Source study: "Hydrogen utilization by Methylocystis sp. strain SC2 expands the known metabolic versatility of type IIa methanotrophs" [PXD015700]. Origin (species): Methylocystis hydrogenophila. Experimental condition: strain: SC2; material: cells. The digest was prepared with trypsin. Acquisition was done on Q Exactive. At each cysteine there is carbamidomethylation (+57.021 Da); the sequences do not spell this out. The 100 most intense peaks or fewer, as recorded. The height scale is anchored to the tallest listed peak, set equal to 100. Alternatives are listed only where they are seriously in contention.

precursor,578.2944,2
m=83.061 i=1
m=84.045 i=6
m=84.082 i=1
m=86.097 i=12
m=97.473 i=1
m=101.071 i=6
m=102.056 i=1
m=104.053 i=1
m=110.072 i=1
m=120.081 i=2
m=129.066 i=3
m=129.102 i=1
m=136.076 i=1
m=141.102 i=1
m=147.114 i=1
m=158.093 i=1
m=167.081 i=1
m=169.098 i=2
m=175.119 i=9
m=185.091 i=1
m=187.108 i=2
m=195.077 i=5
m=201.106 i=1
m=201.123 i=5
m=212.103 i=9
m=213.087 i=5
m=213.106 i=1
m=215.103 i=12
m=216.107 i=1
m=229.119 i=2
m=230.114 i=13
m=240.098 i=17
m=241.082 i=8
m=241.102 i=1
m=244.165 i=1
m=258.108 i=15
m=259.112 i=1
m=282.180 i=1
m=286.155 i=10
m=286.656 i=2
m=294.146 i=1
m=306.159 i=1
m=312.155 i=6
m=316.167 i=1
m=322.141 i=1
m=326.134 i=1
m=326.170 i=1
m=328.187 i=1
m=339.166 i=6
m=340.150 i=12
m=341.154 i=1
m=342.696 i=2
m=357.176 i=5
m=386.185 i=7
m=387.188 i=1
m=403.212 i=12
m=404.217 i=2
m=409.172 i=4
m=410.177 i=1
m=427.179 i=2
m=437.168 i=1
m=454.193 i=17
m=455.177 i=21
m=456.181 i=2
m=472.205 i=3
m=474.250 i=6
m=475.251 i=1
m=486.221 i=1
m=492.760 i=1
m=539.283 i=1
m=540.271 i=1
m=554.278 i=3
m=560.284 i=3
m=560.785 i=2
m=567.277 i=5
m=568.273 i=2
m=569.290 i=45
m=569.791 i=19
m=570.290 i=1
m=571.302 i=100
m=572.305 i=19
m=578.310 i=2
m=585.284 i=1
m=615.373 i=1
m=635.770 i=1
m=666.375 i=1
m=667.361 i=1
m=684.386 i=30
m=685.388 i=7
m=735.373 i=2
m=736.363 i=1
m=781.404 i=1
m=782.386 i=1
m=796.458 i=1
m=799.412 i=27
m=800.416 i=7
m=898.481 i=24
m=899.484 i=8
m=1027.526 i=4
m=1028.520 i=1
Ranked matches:
#1 QEVDLPAPMR (very strong, 99%)
Elemental formula: C49H82N14O16S
Theoretical neutral mass: 1154.5754 Da
Bonds covered: 9 of 9
Precursor neutral mass: 1154.574 Da
Order not fixed by the main ion series: none
Interpreted peaks:
571.302 → y5+
569.290 → parent-H2O++
684.386 → y6+
799.412 → y7+
898.481 → y8+
455.177 → b4-NH3+
569.791 → parent-H2O++ 13C
572.305 → y5+ 13C
240.098 → b2-H2O+
454.193 → b4-H2O+
258.108 → b2+
230.114 → a2+
340.150 → b3-NH3+
403.212 → y3+
215.103 → int. VD
86.097 → imm. L/I
286.155 → y5++
175.119 → y1+
241.082 → b2-NH3+
899.484 → y8+ 13C
800.416 → y7+ 13C
386.185 → y3-NH3+
685.388 → y6+ 13C
474.250 → y4+
339.166 → b3-H2O+
84.045 → imm. E-H2O
101.071 → a1+
357.176 → b3+
567.277 → b5-H2O+
201.123 → int. EV-CO
1027.526 → y9+
554.278 → y5-NH3+
472.205 → b4+
456.181 → b4-NH3+ 13C
169.098 → int. PA
286.656 → y5++ 13C
229.119 → int. EV
187.108 → int. VD-CO
342.696 → y6++
735.373 → b7-H2O+
404.217 → y3+ 13C
475.251 → y4+ 13C
102.056 → imm. E
341.154 → b3-NH3+ 13C
241.102 → b2-H2O+ 13C
282.180 → int. LPA
570.290 → parent-H2O++ 13C2
782.386 → y7-NH3+
141.102 → int. PA-CO
259.112 → b2+ 13C
387.188 → y3-NH3+ 13C
306.159 → y2+
216.107 → int. VD 13C
326.170 → int. DLP
104.053 → imm. M
585.284 → b5+
781.404 → y7-H2O+
158.093 → y1-NH3+
667.361 → y6-NH3+
328.187 → int. VDL